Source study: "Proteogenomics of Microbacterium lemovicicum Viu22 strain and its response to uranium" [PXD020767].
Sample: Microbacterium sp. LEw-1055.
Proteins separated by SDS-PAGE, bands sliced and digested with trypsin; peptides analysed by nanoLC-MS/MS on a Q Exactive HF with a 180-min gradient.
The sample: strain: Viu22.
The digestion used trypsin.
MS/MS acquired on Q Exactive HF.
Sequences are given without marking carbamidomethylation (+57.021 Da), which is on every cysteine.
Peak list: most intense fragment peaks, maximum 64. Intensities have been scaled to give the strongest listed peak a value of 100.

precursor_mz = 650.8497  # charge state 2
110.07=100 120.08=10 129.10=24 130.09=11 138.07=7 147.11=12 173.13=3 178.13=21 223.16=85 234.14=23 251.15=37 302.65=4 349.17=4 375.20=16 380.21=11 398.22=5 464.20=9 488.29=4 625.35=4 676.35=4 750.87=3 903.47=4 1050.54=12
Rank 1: HIFVQLVDDSK (0.99)
PTMs: none
Formula: C59H93N15O18
Theoretical neutral mass: 1299.6823 Da
Mass error: +2.0 ppm
Intensity explained: 91%
Measured neutral mass: 1299.685 Da
Ion assignments: 147.11 (y1) | 234.14 (y2) | 349.17 (y3) | 464.20 (y4) | 676.35 (y6) | 903.47 (y8) | 1050.54 (y9) | 251.15 (b2) | 398.22 (b3) | 625.35 (b5) | 129.10 (y1-H2O) | 130.09 (y1-NH3) | 380.21 (b3-H2O) | 223.16 (a2) | 375.20 (internal FVQ) | 488.29 (internal IFVQ) | 110.07 (immonium H) | 120.08 (immonium F)